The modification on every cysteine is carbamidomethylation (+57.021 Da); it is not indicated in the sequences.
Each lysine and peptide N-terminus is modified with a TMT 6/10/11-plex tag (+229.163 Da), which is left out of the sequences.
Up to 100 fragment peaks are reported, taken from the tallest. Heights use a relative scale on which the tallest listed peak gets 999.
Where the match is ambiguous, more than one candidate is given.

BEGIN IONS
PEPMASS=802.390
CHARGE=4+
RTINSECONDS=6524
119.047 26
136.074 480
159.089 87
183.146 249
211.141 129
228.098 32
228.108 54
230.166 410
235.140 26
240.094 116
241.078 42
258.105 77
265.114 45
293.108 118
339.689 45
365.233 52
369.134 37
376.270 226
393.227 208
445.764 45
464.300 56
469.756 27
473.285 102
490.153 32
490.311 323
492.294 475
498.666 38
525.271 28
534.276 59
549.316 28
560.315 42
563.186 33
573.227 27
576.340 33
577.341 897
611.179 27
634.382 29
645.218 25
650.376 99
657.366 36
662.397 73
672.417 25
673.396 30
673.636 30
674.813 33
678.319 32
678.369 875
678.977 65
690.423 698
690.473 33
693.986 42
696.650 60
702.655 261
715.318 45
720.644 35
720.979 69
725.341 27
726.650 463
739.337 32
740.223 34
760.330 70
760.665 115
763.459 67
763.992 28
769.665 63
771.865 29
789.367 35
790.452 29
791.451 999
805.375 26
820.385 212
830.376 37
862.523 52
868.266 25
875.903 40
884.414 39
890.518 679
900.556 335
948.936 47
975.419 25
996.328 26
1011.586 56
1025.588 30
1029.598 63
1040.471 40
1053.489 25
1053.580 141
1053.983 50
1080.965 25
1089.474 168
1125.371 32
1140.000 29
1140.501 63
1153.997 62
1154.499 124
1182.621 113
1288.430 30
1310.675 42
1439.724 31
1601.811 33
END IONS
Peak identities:
* 376.270 = y1
* 490.311 = y2
* 577.341 = y3
* 690.423 = y4
* 900.556 = y6
* 1029.598 = y7
* 715.318 = y10 2+
* 771.865 = y11 2+
* 820.385 = y12 2+
* 884.414 = y13 2+
* 948.936 = y14 2+
* 393.227 = b1
* 492.294 = b2
* 678.369 = b3
* 791.451 = b4
* 890.518 = b5
* 1053.580 = b6
* 1182.621 = b7
* 1310.675 = b8
* 1439.724 = b9
* 473.285 = y2-NH3
* 560.315 = y3-NH3
* 672.417 = y4-H2O
* 673.396 = y4-NH3
* 1011.586 = y7-H2O
* 875.903 = y13-NH3 2+
* 365.233 = a1
* 464.300 = a2
* 650.376 = a3
* 763.459 = a4
* 862.523 = a5
* 1025.588 = a6
* 183.146 = internal PL-CO
* 211.141 = internal PL
* 240.094 = internal EQ-H2O
* 258.105 = internal EQ
* 265.114 = internal YE-CO
* 293.108 = internal YE
* 136.074 = imm(Y)
* 159.089 = imm(W)
* 230.166 = whole tag
Peptide: YVWLVYEQEQPLSCDEPILSNK and a calcium ion in place of two protons (+37.947 Da), position not fixed by the fragments
Match confidence: 0.90
Could also be: -
Protein match: Phosphatidylethanolamine-binding protein 1 (Pebp1, P70296)
Protein positions: 120-141
Organism: Mus musculus
Neutral mass: 3205.531 Da

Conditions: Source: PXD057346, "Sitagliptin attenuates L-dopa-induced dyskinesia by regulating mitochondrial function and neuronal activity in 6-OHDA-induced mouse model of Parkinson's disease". Taxonomy: Mus musculus. Conditions of this sample: run type: fraction series; material: striatum; mixed conditions: vehicle + L-dopa and sitagliptin + L-dopa; fraction: fraction 03. Digest: trypsin. Note that the data were acquired on Orbitrap Exploris 240 with HCD fragmentation.